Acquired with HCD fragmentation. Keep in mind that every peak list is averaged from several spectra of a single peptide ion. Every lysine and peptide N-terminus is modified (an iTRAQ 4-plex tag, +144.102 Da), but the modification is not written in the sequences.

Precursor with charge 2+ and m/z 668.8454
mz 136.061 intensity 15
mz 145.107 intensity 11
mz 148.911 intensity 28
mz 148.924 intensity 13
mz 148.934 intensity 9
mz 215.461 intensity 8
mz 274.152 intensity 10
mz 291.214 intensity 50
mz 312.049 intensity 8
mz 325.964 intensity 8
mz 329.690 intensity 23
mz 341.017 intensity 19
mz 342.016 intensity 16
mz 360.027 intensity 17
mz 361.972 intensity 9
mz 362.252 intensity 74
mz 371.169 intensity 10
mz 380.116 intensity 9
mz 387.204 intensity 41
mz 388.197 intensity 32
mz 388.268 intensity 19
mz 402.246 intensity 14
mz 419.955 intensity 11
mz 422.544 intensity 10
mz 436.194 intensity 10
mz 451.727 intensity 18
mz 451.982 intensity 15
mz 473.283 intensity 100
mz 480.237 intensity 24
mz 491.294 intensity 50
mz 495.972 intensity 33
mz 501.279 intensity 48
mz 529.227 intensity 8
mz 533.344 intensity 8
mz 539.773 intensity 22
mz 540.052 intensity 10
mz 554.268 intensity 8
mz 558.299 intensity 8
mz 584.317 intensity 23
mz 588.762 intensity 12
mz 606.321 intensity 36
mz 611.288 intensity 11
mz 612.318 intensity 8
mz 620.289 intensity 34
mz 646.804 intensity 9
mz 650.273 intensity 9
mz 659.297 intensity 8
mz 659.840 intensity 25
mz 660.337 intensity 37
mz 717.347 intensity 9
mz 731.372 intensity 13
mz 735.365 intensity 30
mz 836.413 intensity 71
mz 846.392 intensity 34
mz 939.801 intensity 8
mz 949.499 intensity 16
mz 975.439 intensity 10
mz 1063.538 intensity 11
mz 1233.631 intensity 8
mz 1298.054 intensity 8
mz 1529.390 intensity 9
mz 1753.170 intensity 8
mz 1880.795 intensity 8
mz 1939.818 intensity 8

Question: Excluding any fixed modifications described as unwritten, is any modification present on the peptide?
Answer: Negative.

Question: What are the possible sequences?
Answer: {"ENITEDEAK": "99%"}

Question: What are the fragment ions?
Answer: tag ion (145.107) | b1 (274.152) | y1 (291.214) | y2 (362.252) | b2-NH3 (371.169) | b2 (388.197) | a3 (473.283) | y3 (491.294) | b3 (501.279) | b4-H2O (584.317) | y4 (606.321) | prec-H2O 2+ (659.840) | prec-NH3 2+ (660.337) | y5-H2O (717.347) | b5 (731.372) | y5 (735.365) | y6 (836.413) | b6 (846.392) | y7 (949.499) | b7 (975.439) | y8 (1063.538)

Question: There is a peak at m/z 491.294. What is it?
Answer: mz=491.294; ion=y3; description=the last 3 residues (EAK), charge 1+